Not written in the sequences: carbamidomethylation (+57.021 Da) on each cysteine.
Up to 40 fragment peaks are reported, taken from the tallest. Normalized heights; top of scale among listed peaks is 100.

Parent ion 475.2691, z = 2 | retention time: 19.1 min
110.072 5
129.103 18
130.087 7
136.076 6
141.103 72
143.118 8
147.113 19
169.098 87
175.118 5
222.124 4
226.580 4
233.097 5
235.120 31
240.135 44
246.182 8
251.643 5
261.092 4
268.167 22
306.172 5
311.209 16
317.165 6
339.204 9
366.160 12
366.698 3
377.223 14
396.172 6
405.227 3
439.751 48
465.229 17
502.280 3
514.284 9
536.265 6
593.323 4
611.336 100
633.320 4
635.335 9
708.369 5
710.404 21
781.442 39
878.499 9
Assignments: 110.072 = imm(H) | 129.103 = y1-H2O | 130.087 = y1-NH3 | 141.103 = a2 | 147.113 = y1 | 169.098 = b2 | 222.124 = b3-H2O | 235.120 = int PH | 240.135 = b3 | 246.182 = y2 | 268.167 = int PAV | 306.172 = y5++ | 311.209 = a4 | 339.204 = b4 | 366.160 = int PHM | 377.223 = y3 | 405.227 = int AVPH | 439.751 = y8++ | 465.229 = int VPHM | 502.280 = int PAVPH | 514.284 = y4 | 611.336 = y5 | 633.320 = int PAVPHM | 710.404 = y6 | 781.442 = y7 | 878.499 = y8
Interpretation: APAVPHMVK (99%)
Modifications: none; Formula: C43H72N12O10S; Calculated monoisotopic mass: 948.5215 Da; Intensity explained: 89%; Cleavages seen: 8 of 8; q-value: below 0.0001; Order not shown by the fragments: none

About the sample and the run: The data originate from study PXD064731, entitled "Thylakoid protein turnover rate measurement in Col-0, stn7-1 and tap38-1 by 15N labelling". The specimen is from Arabidopsis thaliana. Conditions of this sample: strain: Col-0; genotype: wild type; treatment: 15N metabolic labelling. The digesting enzyme was trypsin. Instrument = Orbitrap Exploris 240; fragmentation = HCD.